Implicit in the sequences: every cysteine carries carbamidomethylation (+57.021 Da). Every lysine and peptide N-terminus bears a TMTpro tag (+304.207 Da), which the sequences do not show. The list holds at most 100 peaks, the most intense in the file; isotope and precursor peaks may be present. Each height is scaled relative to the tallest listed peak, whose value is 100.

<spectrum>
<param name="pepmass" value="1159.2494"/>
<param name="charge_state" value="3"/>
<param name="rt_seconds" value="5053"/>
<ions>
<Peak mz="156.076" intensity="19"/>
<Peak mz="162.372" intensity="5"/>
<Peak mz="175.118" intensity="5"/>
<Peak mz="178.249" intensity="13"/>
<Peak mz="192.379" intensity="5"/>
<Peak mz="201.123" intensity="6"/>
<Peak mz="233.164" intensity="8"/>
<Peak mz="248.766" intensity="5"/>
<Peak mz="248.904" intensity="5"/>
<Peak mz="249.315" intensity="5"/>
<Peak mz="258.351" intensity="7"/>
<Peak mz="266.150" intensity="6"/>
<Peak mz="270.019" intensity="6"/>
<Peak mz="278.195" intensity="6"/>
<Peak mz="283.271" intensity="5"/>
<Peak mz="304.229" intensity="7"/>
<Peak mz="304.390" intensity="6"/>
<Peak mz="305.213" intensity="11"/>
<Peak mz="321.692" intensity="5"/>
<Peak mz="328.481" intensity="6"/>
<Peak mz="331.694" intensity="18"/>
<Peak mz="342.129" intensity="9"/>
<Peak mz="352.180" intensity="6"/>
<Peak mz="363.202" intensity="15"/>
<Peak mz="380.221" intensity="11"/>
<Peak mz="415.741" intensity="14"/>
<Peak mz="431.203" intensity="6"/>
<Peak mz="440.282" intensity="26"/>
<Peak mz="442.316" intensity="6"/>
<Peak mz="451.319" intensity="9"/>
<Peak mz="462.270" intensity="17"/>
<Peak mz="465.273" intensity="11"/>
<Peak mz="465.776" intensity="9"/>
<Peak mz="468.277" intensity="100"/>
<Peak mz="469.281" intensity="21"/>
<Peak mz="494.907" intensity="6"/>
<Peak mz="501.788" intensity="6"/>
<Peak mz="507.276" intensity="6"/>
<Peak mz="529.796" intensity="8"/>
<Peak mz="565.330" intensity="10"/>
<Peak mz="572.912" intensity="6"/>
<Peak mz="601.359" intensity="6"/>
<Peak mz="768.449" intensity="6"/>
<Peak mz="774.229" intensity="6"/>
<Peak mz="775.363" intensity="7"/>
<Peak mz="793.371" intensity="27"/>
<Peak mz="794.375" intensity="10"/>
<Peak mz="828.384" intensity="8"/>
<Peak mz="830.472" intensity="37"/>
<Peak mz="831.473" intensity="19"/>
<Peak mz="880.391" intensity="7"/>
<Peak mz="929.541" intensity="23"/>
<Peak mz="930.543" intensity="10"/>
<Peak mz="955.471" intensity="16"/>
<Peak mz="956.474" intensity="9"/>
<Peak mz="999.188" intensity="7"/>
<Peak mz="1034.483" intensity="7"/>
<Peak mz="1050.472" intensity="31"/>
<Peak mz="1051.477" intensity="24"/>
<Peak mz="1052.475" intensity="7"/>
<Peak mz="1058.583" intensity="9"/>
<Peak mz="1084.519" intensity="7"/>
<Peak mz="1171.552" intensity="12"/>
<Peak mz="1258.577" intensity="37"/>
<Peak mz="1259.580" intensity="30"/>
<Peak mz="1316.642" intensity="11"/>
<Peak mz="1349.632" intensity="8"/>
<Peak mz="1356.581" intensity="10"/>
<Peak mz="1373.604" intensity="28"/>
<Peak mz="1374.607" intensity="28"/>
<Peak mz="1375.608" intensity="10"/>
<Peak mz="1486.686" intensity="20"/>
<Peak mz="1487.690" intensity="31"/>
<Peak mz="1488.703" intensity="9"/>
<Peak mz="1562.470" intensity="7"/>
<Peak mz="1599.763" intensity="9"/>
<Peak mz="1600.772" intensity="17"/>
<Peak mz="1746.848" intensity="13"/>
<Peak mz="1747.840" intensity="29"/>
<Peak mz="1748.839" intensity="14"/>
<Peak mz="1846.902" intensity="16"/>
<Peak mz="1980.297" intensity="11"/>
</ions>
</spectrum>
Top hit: YPPPAVESDAADIVFLIDSSEGVRPDGFAH, probability 99%
Elemental formula: C151[13C]7H236N36[15N]2O50; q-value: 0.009; Taxon: Homo sapiens; Observed mass: 3474.726 Da; Cleavage: one end was not made by the enzyme; Order not shown by the fragments: P3-A5, S8-V14, G22-D26, G27-A29
Peak annotations: 156.076 = y1, 266.150 = int PPA, 305.213 = tag ion, 363.202 = int PPPA, 431.203 = y4, 440.282 = a1, 462.270 = int PPPAV, 468.277 = b1, 469.281 = b1 isotope, 565.330 = b2, 830.472 = b5, 831.473 = b5 isotope, 929.541 = b6, 930.543 = b6 isotope, 955.471 = y9, 956.474 = y9 isotope, 1058.583 = b7, 1084.519 = y10, 1171.552 = y11, 1258.577 = y12, 1259.580 = y12 isotope, 1356.581 = y13-NH3, 1373.604 = y13, 1374.607 = y13 isotope, 1375.608 = y13 2nd isotope, 1486.686 = y14, 1487.690 = y14 isotope, 1488.703 = y14 2nd isotope, 1599.763 = y15, 1600.772 = y15 isotope, 1746.848 = y16

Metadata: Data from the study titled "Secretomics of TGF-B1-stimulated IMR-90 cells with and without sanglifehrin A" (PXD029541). The sample was taken from Homo sapiens. Sample details: strain: IMR-90; material: lung fibroblast culture supernatant (secretome); method: TMT multiplexed, Orbitrap Fusion Lumos; extract: tryptic peptides. Proteins were cut into peptides with trypsin.